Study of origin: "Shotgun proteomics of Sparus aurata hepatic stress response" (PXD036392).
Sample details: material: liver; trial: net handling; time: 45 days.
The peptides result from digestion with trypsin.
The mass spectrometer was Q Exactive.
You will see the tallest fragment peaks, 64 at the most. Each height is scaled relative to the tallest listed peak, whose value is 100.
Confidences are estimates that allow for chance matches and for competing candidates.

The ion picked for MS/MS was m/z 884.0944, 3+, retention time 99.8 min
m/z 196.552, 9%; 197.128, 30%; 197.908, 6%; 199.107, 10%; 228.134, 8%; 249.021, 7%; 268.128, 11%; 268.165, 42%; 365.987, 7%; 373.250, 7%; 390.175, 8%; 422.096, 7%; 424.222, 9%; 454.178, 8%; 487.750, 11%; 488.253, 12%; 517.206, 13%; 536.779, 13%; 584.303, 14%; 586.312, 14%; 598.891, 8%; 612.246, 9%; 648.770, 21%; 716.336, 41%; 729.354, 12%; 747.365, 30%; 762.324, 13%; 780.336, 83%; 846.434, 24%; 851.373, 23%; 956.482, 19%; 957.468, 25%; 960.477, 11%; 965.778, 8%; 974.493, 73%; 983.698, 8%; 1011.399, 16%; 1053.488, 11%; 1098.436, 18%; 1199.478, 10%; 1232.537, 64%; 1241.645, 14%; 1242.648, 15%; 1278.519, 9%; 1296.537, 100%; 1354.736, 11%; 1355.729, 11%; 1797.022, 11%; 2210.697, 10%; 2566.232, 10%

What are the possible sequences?
PATLNSYVQPVALPTSC(+57.02)APAGTM(+15.99)C(+57.02)K, 0.99

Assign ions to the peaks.
internal PV = 197.128 | internal PT = 199.107 | internal LN = 228.134 | internal PVA = 268.165 | y3 = 454.178 | internal YVQP = 488.253 | internal PTSC(+57.02)A = 517.206 | b6 = 584.303 | y5 = 612.246 | y12++ = 648.770 | y7-CH4SO = 716.336 | b7-H2O = 729.354 | b7 = 747.365 | y7-H2O = 762.324 | y7 = 780.336 | b8 = 846.434 | y8 = 851.373 | b9-H2O = 956.482 | b9-NH3 = 957.468 | b9 = 974.493 | y9 = 1011.399 | y10 = 1098.436 | y11 = 1199.478 | y12-CH4SO = 1232.537 | b12 = 1241.645 | b12 13C = 1242.648 | y12-H2O = 1278.519 | y12 = 1296.537 | b13 = 1354.736 | b13 13C = 1355.729

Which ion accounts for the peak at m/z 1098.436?
m/z 1098.436 = y10; the last 10 residues (SCAPAGTMCK), charge 1+.